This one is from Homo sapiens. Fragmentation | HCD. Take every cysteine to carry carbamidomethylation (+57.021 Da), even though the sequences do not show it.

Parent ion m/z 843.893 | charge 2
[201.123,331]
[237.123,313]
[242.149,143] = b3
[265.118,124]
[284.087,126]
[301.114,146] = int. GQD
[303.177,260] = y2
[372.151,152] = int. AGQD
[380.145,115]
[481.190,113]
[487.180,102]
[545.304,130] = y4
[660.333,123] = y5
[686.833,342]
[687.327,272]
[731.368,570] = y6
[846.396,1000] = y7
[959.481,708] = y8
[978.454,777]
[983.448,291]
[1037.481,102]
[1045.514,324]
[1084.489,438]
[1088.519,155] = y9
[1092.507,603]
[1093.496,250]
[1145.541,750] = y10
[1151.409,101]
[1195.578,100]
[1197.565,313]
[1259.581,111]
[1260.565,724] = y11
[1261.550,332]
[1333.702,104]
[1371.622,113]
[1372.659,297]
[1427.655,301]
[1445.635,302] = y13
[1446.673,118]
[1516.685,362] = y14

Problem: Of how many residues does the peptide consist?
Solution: Its length is 16 residues.

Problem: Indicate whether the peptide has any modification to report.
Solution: Yes. To report: deamidation on Q8.

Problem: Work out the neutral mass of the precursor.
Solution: 1685.771 Da, i.e. (m/z − 1.00728) × 2.

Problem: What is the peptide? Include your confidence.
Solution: AVAGQDGQ(deam)IDADELQR (0.90)

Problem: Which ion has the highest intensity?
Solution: For m/z 846.396, the assignment is y7: the last 7 residues (DADELQR), charge 1+.

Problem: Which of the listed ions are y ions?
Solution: y2, y4, y5, y6, y7, y8, y9, y10, y11, y13 and y14.

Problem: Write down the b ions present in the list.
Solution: b3.